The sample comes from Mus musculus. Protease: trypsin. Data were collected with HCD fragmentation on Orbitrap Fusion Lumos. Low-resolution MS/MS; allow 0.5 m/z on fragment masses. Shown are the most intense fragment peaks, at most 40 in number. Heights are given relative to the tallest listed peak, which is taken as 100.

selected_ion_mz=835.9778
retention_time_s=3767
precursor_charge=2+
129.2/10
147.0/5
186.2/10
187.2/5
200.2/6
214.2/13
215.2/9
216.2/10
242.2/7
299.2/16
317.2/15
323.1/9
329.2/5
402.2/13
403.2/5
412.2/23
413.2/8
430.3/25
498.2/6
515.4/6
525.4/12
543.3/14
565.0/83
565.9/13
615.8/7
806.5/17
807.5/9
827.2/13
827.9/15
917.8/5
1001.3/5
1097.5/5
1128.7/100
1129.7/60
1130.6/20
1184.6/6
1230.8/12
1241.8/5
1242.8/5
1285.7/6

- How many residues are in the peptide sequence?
  The peptide has 16 residues.

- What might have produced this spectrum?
  1) TNTLLPPQPPPIPSAK [confident]

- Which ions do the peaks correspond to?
  y1-H2O 129.2 | y1 147.0 | y2-H2O 200.2 | b2 216.2 | b3-H2O 299.2 | b3 317.2 | y4 402.2 | b4-H2O 412.2 | b4 430.3 | y5-NH3 498.2 | b5-H2O 525.4 | b5 543.3 | y11^2+ 565.0 | y8 806.5 | y8 isotope 807.5 | prec-H2O^2+ 827.2 | y11 1128.7 | y11 isotope 1129.7

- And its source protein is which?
  Bridge-like lipid transfer protein family member 1 (Bltp1, A2AAE1), residues 3936 to 3951.

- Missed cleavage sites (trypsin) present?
  The peptide contains none.

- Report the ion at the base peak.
  What appears at m/z 1128.7 is y11, namely the last 11 residues (PPQPPPIPSAK), charge 1+.